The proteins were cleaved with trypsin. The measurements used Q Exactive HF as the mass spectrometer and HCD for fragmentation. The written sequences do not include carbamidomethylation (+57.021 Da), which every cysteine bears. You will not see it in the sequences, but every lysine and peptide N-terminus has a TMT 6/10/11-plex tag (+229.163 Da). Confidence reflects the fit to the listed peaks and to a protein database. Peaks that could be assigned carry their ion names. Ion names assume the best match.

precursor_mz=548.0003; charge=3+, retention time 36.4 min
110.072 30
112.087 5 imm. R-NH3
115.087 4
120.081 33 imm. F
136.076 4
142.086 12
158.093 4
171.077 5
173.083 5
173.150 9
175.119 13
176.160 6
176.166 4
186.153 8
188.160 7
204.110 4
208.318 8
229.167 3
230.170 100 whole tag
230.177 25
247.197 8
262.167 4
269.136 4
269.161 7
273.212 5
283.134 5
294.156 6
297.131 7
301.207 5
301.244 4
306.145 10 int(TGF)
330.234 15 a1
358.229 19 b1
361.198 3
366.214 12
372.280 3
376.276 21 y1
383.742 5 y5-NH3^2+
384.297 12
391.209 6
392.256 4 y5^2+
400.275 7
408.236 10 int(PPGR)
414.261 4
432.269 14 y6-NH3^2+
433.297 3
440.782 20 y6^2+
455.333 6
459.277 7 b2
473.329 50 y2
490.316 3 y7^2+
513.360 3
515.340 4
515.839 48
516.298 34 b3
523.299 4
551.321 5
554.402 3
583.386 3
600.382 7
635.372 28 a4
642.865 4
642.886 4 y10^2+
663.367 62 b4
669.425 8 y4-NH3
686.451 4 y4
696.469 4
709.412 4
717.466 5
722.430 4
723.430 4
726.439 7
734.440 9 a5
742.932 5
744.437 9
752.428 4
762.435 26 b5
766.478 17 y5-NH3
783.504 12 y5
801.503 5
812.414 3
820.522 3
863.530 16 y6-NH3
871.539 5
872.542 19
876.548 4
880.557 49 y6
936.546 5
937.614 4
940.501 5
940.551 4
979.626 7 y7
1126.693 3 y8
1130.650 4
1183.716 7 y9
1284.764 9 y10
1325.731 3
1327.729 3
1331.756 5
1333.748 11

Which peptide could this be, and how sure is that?
QTGFVPPGRPK [0.99]

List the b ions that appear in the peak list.
b1, b2, b3, b4 and b5.